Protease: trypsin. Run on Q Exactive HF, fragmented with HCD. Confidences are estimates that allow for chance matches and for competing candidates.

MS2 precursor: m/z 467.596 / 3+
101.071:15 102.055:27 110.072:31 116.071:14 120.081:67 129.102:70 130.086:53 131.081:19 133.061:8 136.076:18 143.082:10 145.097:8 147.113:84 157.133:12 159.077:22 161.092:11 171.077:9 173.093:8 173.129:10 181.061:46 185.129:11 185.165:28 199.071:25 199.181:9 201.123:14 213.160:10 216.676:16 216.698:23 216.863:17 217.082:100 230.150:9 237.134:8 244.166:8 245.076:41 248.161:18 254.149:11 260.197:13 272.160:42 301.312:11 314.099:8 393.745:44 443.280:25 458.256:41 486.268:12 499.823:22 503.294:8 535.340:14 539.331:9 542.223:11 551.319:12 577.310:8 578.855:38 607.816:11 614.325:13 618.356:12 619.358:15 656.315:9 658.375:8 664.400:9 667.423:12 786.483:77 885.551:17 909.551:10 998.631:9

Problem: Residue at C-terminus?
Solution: Lysine, i.e. K.

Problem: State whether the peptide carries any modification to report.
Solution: Modifications to report: none.

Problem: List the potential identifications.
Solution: DESALVPRTLATK
Probability: 0.99

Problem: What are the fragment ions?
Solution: 102.055 E immonium, 116.071 y2-NH3++, 129.102 y1-H2O, 130.086 y1-NH3, 131.081 internal SA-CO, 145.097 internal AT-CO, 147.113 y1, 157.133 internal AL-CO, 159.077 internal SA, 173.093 internal AT, 185.129 internal AL, 185.165 internal LV-CO, 213.160 internal LV, 217.082 a2, 230.150 y2-H2O, 245.076 b2, 248.161 y2, 254.149 internal SAL-H2O, 272.160 internal SAL, 314.099 b3-H2O, 393.745 y7++, 443.280 y8++, 499.823 y9++, 535.340 y10++, 539.331 internal PRTLA, 577.310 b11++, 578.855 y11++, 786.483 y7, 885.551 y8, 998.631 y9